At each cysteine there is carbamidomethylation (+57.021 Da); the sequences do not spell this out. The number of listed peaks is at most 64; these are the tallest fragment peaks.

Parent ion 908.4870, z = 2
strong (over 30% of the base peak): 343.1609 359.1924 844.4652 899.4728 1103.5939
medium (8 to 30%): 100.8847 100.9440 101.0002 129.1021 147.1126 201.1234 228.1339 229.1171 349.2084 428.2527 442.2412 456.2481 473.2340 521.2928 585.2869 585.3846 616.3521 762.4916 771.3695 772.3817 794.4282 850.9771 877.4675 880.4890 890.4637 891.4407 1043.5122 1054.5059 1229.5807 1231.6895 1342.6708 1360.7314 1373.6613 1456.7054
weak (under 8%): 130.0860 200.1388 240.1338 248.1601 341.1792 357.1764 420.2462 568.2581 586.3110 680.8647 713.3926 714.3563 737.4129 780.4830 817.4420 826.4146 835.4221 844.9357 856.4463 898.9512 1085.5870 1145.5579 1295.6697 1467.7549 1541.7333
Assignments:
mz,ion
147.1126,y1 +K
248.1601,y2 +T
349.2084,y3 +T
420.2462,y4 +A
521.2928,y5 +T
1103.5939,y10
1231.6895,y11 +K
616.3521,y11++
1360.7314,y12 +E
680.8647,y12++
737.4129,y13++ +I
794.4282,y14++ +N
850.9771,y15++ +L
229.1171,b2 +DL
343.1609,b3 +N
456.2481,b4 +I
585.2869,b5 +E
713.3926,b6 +K
1054.5059,b9 +PED
1295.6697,b11 +LK
1467.7549,b13 +TA
129.1021,y1-H2O
130.0860,y1-NH3
1085.5870,y10-H2O
568.2581,b5-NH3
201.1234,a2
428.2527,a4
899.4728,precursor-H2O++
200.1388,int. LN-CO
228.1339,int. LN
357.1764,int. NIE
Possible sequences:
- DLNIEKPEDLKTATTK (near certain)
Modified residues: none
Calculated mass: 1814.9626 Da
Error: -1.7 ppm
Share of listed intensity explained: 55%
Protein: Bifunctional purine biosynthesis protein PurH (purH, A0A415A727)
Taxon: Bacteroides intestinalis
Observed mass: 1814.959 Da
Order not shown by the fragments: P7-D9, L10-K11

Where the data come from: Digestion was done with trypsin. The mass spectrometer used was Orbitrap Exploris 480, with HCD as the fragmentation method.